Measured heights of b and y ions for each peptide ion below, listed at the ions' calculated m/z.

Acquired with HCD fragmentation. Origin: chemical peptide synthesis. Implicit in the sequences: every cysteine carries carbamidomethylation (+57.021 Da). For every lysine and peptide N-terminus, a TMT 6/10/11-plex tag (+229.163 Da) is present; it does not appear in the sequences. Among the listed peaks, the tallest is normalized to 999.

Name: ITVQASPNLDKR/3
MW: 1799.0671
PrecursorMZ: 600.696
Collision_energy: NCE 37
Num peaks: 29
175.119 200 y1
266.692 999 y2^2
324.206 40 y3^2
343.254 230 b1
380.748 20 y4^2
444.302 200 b2
486.295 120 y6^2
529.811 40 y7^2
532.377 220 y2
543.370 270 b3
565.330 50 y8^2
629.359 90 y9^2
647.404 30 y3
671.429 270 b4
678.893 90 y10^2
729.417 230 y11^2
742.466 210 b5
760.488 20 y4
813.485 110 b11^2
829.498 210 b6
874.531 20 y5
971.584 140 y6
1040.594 30 b8
1058.616 70 y7
1129.653 70 y8
1153.678 10 b9
1257.711 40 y9
1268.705 110 b10
1356.780 20 y10

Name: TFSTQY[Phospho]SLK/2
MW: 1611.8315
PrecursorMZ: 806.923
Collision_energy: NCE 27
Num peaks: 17
331.218 719 b1
376.276 999 y1
478.286 729 b2
489.360 140 y2
565.318 380 b3
576.392 240 y3
641.818 40 y8^2
666.366 250 b4
794.425 180 b5
819.422 220 y4
947.480 90 y5
1037.454 110 b6
1048.528 210 y6
1124.486 60 b7
1135.560 340 y7
1237.570 220 b8
1282.628 270 y8

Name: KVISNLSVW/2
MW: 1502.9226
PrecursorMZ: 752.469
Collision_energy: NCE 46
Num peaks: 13
205.097 170 y1
304.166 30 y2
443.810 529 b4^2
500.831 999 b5^2
557.373 110 b6^2
587.428 490 b1
600.889 30 b7^2
686.497 240 b2
799.581 120 b3
886.613 100 b4
1000.656 300 b5
1113.740 30 b6
1200.772 10 b7

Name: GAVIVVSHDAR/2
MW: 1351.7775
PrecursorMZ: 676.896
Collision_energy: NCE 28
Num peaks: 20
175.119 90 y1
246.156 999 y2
287.192 40 b1
358.229 70 b2
361.183 20 y3
457.297 130 b3
554.322 60 b9^2
570.381 130 b4
585.274 40 y5
589.840 30 b10^2
669.450 100 b5
684.342 40 y6
768.518 110 b6
783.411 60 y7
855.550 40 b7
896.495 60 y8
995.563 30 y9
1066.600 20 y10
1107.636 400 b9
1178.673 20 b10

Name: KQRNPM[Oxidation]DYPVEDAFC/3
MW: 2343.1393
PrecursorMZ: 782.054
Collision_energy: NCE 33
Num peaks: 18
179.048 999 y1
326.117 509 y2
397.154 20 y3
436.298 10 b3^2
493.319 40 b4^2
587.428 20 b1
615.363 20 b6^2
672.877 470 b7^2
754.408 200 b8^2
802.935 40 b9^2
837.345 10 y7
852.469 100 b10^2
916.990 70 b11^2
974.504 470 b12^2
985.631 20 b4
1010.022 250 b13^2
1083.556 50 b14^2
1344.746 20 b7

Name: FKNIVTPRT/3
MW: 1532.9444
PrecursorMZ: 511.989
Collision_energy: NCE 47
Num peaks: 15
367.752 180 b2^2
373.219 200 y3
377.239 140 b1
424.773 999 b3^2
474.267 70 y4
481.315 460 b4^2
530.850 150 b5^2
573.336 110 y5
579.364 70 y8^2
581.373 60 b6^2
629.900 50 b7^2
686.420 90 y6
800.462 90 y7
848.539 90 b3
961.624 30 b4